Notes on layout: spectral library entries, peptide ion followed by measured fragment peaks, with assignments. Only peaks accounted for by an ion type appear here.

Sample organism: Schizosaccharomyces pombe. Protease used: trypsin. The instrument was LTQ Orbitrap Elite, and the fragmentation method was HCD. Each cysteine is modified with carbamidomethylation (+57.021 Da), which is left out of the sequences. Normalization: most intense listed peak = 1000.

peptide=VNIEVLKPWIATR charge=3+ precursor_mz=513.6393
186.124 (rel. 91) a2
197.092 (rel. 157) b2-NH3
200.140 (rel. 145) int(NI-CO)
201.123 (rel. 81) int(EV-CO)
214.119 (rel. 874) b2
215.139 (rel. 33) int(IE-CO)
228.134 (rel. 74) int(NI)
229.119 (rel. 68) int(EV)
242.186 (rel. 155) int(LK)
243.134 (rel. 146) int(IE)
327.202 (rel. 91) b3
342.201 (rel. 180) int(IEV)
347.203 (rel. 69) y3
357.178 (rel. 56) int(NIE)
372.213 (rel. 157) y6^2
436.261 (rel. 181) y7^2
439.216 (rel. 93) b4-NH3
442.602 (rel. 89) y11^3
456.244 (rel. 104) b4
460.288 (rel. 84) y4
492.805 (rel. 170) y8^2
507.965 (rel. 72) p-NH3^3
538.283 (rel. 40) b5-NH3
542.337 (rel. 380) y9^2
597.852 (rel. 182) y10-H2O^2
606.859 (rel. 1000) y10^2
663.401 (rel. 884) y11^2
668.391 (rel. 67) b6
711.909 (rel. 64) y12-NH3^2
720.422 (rel. 495) y12^2
743.420 (rel. 978) y6
871.514 (rel. 160) y7
Estimated confidence: near certain

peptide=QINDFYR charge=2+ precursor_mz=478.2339
120.081 (rel. 23) F immonium
158.091 (rel. 11) y1-NH3
175.119 (rel. 107) y1
214.155 (rel. 190) a2
224.140 (rel. 42) b2-H2O
225.123 (rel. 52) b2-NH3
228.135 (rel. 15) int(IN)
230.076 (rel. 31) int(ND)
242.150 (rel. 32) b2
321.157 (rel. 16) y2-NH3
338.182 (rel. 151) y2
339.166 (rel. 56) b3-NH3
349.152 (rel. 11) y5-NH3^2
357.663 (rel. 27) y5^2
453.208 (rel. 33) b4-H2O
454.192 (rel. 60) b4-NH3
469.229 (rel. 1000) p-H2O^2
469.720 (rel. 25) p-NH3^2
485.250 (rel. 178) y3
582.266 (rel. 13) y4-H2O
600.277 (rel. 176) y4
696.308 (rel. 23) y5-H2O
697.294 (rel. 65) y5-NH3
714.319 (rel. 554) y5
763.341 (rel. 11) b6-H2O
827.401 (rel. 80) y6
Estimated confidence: near certain

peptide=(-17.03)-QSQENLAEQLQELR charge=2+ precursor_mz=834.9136
175.119 (rel. 144) y1
216.095 (rel. 14) int(SQ)
244.090 (rel. 28) int(EN)
258.108 (rel. 49) int(QE)
288.203 (rel. 168) y2
299.132 (rel. 13) a3
309.119 (rel. 153) b3-H2O
327.130 (rel. 219) b3
357.178 (rel. 20) int(ENL)
372.149 (rel. 34) int(QEN)
417.245 (rel. 222) y3
428.179 (rel. 22) a4
438.158 (rel. 22) b4-H2O
456.172 (rel. 204) b4
528.279 (rel. 18) y4-NH3
542.219 (rel. 40) a5
545.305 (rel. 292) y4
550.311 (rel. 22) y9^2
552.205 (rel. 68) b5-H2O
553.185 (rel. 57) b5-NH3
570.215 (rel. 363) b5
607.327 (rel. 30) y10^2
655.303 (rel. 40) a6
658.388 (rel. 202) y5
665.286 (rel. 45) b6-H2O
666.278 (rel. 77) b6-NH3
683.299 (rel. 901) b6
735.877 (rel. 20) y12^2
737.309 (rel. 93) b7-NH3
754.338 (rel. 169) b7
768.435 (rel. 21) y6-H2O
769.418 (rel. 48) y6-NH3
786.447 (rel. 353) y6
825.903 (rel. 43) p-H2O^2
826.402 (rel. 111) p-NH3^2
866.344 (rel. 27) b8-NH3
883.378 (rel. 81) b8
897.479 (rel. 61) y7-H2O
898.459 (rel. 38) y7-NH3
915.489 (rel. 581) y7
968.514 (rel. 37) y8-H2O
969.497 (rel. 37) y8-NH3
986.527 (rel. 1000) y8
1099.606 (rel. 244) y9
1124.517 (rel. 99) b10
1196.623 (rel. 23) y10-NH3
1213.651 (rel. 199) y10
1342.685 (rel. 50) y11
1381.621 (rel. 36) b12
1494.703 (rel. 20) b13
Estimated confidence: near certain

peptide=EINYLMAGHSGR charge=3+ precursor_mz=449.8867
129.066 (rel. 129) int(AG)
136.076 (rel. 626) Y immonium
158.091 (rel. 60) y1-NH3
175.119 (rel. 231) y1
215.139 (rel. 878) a2
217.138 (rel. 125) int(LM-CO)
225.123 (rel. 201) b2-H2O
228.618 (rel. 98) y4^2
232.140 (rel. 30) y2
243.133 (rel. 90) b2
245.131 (rel. 81) int(LM)
249.159 (rel. 123) int(YL-CO)
250.118 (rel. 354) int(NY-CO)
257.130 (rel. 167) y5^2
277.154 (rel. 97) int(YL)
278.114 (rel. 282) int(NY)
292.648 (rel. 382) y6^2
319.173 (rel. 148) y3
339.164 (rel. 422) b3-H2O
358.168 (rel. 1000) y7^2
391.196 (rel. 259) int(INY)
414.710 (rel. 941) y8^2
456.232 (rel. 114) y4
496.242 (rel. 518) y9^2
502.226 (rel. 99) b4-H2O
513.252 (rel. 364) y5
544.749 (rel. 236) y10-NH3^2
553.264 (rel. 605) y10^2
584.290 (rel. 626) y6
715.329 (rel. 665) y7
828.412 (rel. 311) y8
Estimated confidence: near certain

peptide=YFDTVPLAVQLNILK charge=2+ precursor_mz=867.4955
120.080 (rel. 11) F immonium
136.075 (rel. 64) Y immonium
217.082 (rel. 20) int(DT)
283.144 (rel. 88) a2
298.139 (rel. 42) int(DTV-H2O)
311.138 (rel. 63) b2
316.151 (rel. 26) int(DTV)
346.142 (rel. 43) int(FDT-H2O)
364.152 (rel. 31) int(FDT)
426.166 (rel. 102) b3
463.218 (rel. 32) int(FDTV)
487.326 (rel. 12) y4
499.217 (rel. 14) a4
509.203 (rel. 150) b4-H2O
527.213 (rel. 140) b4
554.857 (rel. 67) y10^2
598.286 (rel. 99) a5
600.405 (rel. 15) y5
608.271 (rel. 132) b5-H2O
622.389 (rel. 11) int(PLAVQL)
626.281 (rel. 71) b5
728.467 (rel. 35) y6
827.536 (rel. 33) y7
898.571 (rel. 42) y8
1011.654 (rel. 25) y9
1091.681 (rel. 18) y10-NH3
1108.707 (rel. 1000) y10
1207.775 (rel. 38) y11
1308.825 (rel. 24) y12
1423.851 (rel. 54) y13
Estimated confidence: near certain

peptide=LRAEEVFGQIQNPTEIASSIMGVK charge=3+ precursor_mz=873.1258
120.079 (rel. 84) F immonium
147.113 (rel. 58) y1
186.087 (rel. 90) int(GQ)
199.108 (rel. 35) int(PT)
212.103 (rel. 31) int(NP)
242.150 (rel. 121) int(QI)
243.109 (rel. 134) int(QN)
270.191 (rel. 27) b2
299.172 (rel. 33) int(GQI)
303.203 (rel. 114) y3
310.140 (rel. 46) int(PTE-H2O)
328.150 (rel. 69) int(PTE)
333.156 (rel. 85) int(FGQ)
356.193 (rel. 75) int(IQN)
423.234 (rel. 49) b7^2
427.227 (rel. 30) int(GQIQ)
434.244 (rel. 74) y4
441.236 (rel. 44) int(PTEI)
451.741 (rel. 57) b8^2
515.770 (rel. 287) b9^2
547.328 (rel. 42) y5
563.308 (rel. 36) b10-H2O^2
572.312 (rel. 160) b10^2
599.317 (rel. 79) b5
607.827 (rel. 92) y12-H2O^2
616.832 (rel. 566) y12^2
634.362 (rel. 90) y6
636.341 (rel. 143) b11^2
664.845 (rel. 44) y13-H2O^2
673.853 (rel. 193) y13^2
684.355 (rel. 29) b12-H2O^2
684.850 (rel. 124) b12-NH3^2
693.363 (rel. 315) b12^2
698.383 (rel. 332) b6
721.391 (rel. 254) y7
728.875 (rel. 58) y14-H2O^2
729.375 (rel. 64) y14-NH3^2
737.881 (rel. 52) y14^2
783.410 (rel. 36) b14-H2O^2
783.896 (rel. 32) b14-NH3^2
792.428 (rel. 493) y8
845.452 (rel. 300) b7
847.926 (rel. 56) b15-H2O^2
848.427 (rel. 69) b15-NH3^2
856.935 (rel. 96) b15^2
867.127 (rel. 95) p-H2O^3
867.454 (rel. 219) p-NH3^3
902.472 (rel. 92) b8
904.963 (rel. 34) b16-NH3^2
905.512 (rel. 340) y9
948.999 (rel. 29) b17^2
1030.532 (rel. 670) b9
1034.554 (rel. 208) y10
1115.616 (rel. 55) a10
1135.602 (rel. 169) y11
1143.615 (rel. 354) b10
1214.650 (rel. 91) y12-H2O
1232.655 (rel. 1000) y12
1252.636 (rel. 31) y23^2
1271.673 (rel. 303) b11
1329.675 (rel. 38) y13-NH3
1346.699 (rel. 409) y13
1368.697 (rel. 54) b12-NH3
1385.716 (rel. 405) b12
1457.738 (rel. 62) y14-NH3
1474.755 (rel. 160) y14
Estimated confidence: near certain